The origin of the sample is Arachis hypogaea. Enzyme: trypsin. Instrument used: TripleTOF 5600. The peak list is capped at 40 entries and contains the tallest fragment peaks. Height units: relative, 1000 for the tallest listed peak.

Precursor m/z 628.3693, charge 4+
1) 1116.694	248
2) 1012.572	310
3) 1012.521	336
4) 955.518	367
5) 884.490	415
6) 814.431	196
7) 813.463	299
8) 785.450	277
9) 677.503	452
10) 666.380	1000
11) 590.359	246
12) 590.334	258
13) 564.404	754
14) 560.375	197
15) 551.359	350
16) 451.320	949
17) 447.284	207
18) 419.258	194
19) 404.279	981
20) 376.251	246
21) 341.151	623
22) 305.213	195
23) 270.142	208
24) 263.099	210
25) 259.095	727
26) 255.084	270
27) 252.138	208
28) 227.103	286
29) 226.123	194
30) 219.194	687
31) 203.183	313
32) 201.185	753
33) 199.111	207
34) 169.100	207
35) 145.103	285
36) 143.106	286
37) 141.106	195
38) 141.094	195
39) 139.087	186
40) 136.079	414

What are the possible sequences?
[+304.2054]-VFN[+0.9840]FAAGPATLPENVLLK[+304.2054]
ID confidence: confident, 99%

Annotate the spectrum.
b3 at 666.380, b1 at 404.279, y1 at 451.320, y2 at 564.404, b5 at 884.490, b6 at 955.518, b2 at 551.359, b7 at 1012.521, y7 at 1116.694, cleaved tag at 305.213

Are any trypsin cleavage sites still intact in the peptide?
No missed cleavages.

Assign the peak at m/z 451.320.
What appears at m/z 451.320 is y1, namely the last residue (K), charge 1+.